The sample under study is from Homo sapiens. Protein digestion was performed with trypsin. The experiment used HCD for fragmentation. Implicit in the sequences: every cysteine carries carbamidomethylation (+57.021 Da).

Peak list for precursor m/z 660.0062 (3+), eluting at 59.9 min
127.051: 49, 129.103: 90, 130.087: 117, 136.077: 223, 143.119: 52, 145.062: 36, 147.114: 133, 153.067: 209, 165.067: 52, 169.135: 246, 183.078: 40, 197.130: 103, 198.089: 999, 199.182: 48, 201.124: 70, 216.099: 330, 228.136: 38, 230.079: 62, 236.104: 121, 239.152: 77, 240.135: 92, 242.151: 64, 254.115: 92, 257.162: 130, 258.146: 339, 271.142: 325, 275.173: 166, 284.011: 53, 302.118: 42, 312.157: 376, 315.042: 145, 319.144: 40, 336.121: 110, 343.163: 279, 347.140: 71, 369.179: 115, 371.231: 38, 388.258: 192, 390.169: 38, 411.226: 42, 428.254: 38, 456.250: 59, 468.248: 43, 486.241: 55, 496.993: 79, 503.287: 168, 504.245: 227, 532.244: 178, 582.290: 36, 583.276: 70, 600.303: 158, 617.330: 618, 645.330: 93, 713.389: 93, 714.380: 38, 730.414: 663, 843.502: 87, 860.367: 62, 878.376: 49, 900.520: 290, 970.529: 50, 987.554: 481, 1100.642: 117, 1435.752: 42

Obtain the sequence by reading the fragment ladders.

The precursor sits at m/z 660.0062 with charge 3+, so the neutral mass is 1976.997 Da.

y fragments, read from the C-terminus, starting with one water and one proton (19.018):
y1 147.114: +128.096 = K
y2 275.173: +128.059 = Q
y3 388.258: +113.085 = L/I
y4 503.287: +115.029 = D
y5 617.330: +114.043 = N
y6 730.414: +113.084 = L/I
y7 843.502: +113.088 = L/I
y8 900.520: +57.018 = G
y9 987.554: +87.034 = S
y10 1100.642: +113.088 = L/I
y ion 1435.752: +335.110 = a gap (residues unknown)
MH+ - last y ion: 542.25 = a gap (residues unknown)

b series, read from the N-terminus, beginning at a proton (1.007):
b2 145.062: +144.055 = a mass that would fit G + S
b3 216.099: +71.037 = A
b4 347.140: +131.041 = M
b ion 878.376: +531.236 = a gap (residues unknown)

Given the precursor mass, the b ion at 347.140 and the y ion at 1435.752 break bonds that are 196.12 apart: a mass that would fit P + V

Combined: <gap 144.055>AM<gap 196.12><gap 335.110>LSGLLNDLQK. These steps give only the mass of each gap. I and L are not distinguished.

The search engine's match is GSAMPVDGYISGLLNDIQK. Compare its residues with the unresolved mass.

The gap of 144.055 is GS, calculated 144.053.
The gap of 196.12 is PV, calculated 196.121.
The gap of 335.110 is DGY, calculated 335.112.
Peptide mass: 1976.988 Da (calculated).

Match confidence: 99%
Marked peaks:
b2-H2O 127.051
y1-H2O 129.103
y1-NH3 130.087
imm. Y 136.077
b2 145.062
y1 147.114
int(PV-CO) 169.135
int(PV) 197.130
b3-H2O 198.089
int(IS) 201.124
b3 216.099
int(LN) 228.136
int(ND) 230.079
int(IQ) 242.151
y2-H2O 257.162
y2-NH3 258.146
y2 275.173
int(PVD) 312.157
a4 319.144
int(DGY) 336.121
int(LND) 343.163
b4 347.140
int(PVDG) 369.179
y3-NH3 371.231
y3 388.258
int(LLND) 456.250
y4 503.287
int(PVDGY) 532.244
y5-NH3 600.303
y5 617.330
int(PVDGYI) 645.330
y6-NH3 713.389
y6 730.414
y7 843.502
b9-H2O 860.367
b9 878.376
y8 900.520
y9-NH3 970.529
y9 987.554
y10 1100.642
y13 1435.752